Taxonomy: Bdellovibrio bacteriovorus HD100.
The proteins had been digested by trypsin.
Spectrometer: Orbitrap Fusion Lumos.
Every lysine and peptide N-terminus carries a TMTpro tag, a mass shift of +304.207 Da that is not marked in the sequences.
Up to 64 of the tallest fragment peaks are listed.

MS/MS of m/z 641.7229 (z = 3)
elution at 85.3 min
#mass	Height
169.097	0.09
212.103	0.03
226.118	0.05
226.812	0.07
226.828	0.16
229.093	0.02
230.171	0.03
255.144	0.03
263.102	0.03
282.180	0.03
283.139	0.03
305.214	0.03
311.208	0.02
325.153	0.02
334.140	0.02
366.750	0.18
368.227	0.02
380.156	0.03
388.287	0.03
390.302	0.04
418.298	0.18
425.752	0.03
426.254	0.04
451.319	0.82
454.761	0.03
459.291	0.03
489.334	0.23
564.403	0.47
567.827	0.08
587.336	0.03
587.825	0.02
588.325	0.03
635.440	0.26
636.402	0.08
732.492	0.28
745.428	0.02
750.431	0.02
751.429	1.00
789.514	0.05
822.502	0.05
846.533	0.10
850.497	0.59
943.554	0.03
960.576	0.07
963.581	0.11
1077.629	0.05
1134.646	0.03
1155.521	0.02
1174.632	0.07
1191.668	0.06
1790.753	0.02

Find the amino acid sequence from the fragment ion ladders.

A neutral mass of 1922.147 Da follows from the precursor at m/z 641.7229 with charge 3+.

The y ions, taken from the C-terminus, build up from water plus a proton (19.018):
y1 451.319: +432.301 = K(+304.21)
y2 564.403: +113.084 = L/I
y3 635.440: +71.037 = A
y4 732.492: +97.052 = P
y5 789.514: +57.022 = G
y6 846.533: +57.019 = G
y7 960.576: +114.043 = N
What remains between the final y ion and the whole peptide (MH+)? 962.58 = a stretch of undetermined residues

Start at 1.007 (a proton) and follow the b series from the N-terminus:
b1 418.298: +417.291 = L/I with the terminal +304.21
b2 489.334: +71.036 = A
b3 636.402: +147.068 = F
b4 751.429: +115.027 = D
b5 850.497: +99.068 = V
b6 963.581: +113.084 = L/I
b7 1077.629: +114.048 = N
b8 1134.646: +57.017 = G
b9 1191.668: +57.022 = G

Assigned peptide LAFDVINGGPALK, theoretical mass 1922.149 Da. The steps do not tell L from I, so the letters chosen there are not shown by the ladders.

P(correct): 99%
Matched peaks:
int(PA) 169.097
int(GGP) 212.103
int(GPA) 226.118
int(NGG) 229.093
int(FD) 263.102
int(PAL) 282.180
int(GGPA) 283.139
whole tag 305.214
int(AFD) 334.140
y4++ 366.750
a1 390.302
b1 418.298
y1 451.319
b2 489.334
y2 564.403
y3 635.440
b3 636.402
y4 732.492
b4 751.429
y5 789.514
a5 822.502
y6 846.533
b5 850.497
y7-NH3 943.554
y7 960.576
b6 963.581
b7 1077.629
b8 1134.646
b9-NH3 1174.632
b9 1191.668